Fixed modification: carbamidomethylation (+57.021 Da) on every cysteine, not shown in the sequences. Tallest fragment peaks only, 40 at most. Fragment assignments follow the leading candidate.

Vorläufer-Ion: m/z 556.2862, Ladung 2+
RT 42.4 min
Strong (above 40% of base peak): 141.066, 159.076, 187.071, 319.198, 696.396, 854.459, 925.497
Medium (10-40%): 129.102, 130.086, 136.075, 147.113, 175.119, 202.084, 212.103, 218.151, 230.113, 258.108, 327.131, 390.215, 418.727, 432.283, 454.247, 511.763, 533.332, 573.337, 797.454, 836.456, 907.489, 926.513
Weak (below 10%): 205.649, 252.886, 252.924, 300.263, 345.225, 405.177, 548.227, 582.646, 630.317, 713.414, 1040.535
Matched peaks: 147.11 y1, 218.15 y2, 319.20 y3, 432.28 y4, 533.33 y5, 696.40 y6, 797.45 y7, 854.46 y8, 925.50 y9, 1040.54 y10, 187.07 b2, 258.11 b3, 129.10 y1-H2O, 130.09 y1-NH3, 390.22 y7-H2O++, 836.46 y8-H2O, 418.73 y8-H2O++, 907.49 y9-H2O, 454.25 y9-H2O++, 511.76 y10-H2O++, 159.08 a2, 230.11 a3, 136.08 imm Y
Peptide call: ADAGTYTITAK
ID confidence: 99%
Formula: C48H78N12O18; Monoisotopic mass: 1110.5557 Da; Matched intensity: 74%; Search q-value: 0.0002; Species: Ramazzottius varieornatus; Measured neutral mass: 1110.558 Da; Residues the ladder does not order: none

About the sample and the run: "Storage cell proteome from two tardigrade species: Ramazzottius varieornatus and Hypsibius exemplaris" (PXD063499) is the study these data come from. The study's record names Ramazzottius varieornatus and Hypsibius exemplaris. The sample: material: storage cells; treatment: starved 48 h. enzyme=trypsin. Fragmentation: HCD; instrument: Orbitrap Exploris 480.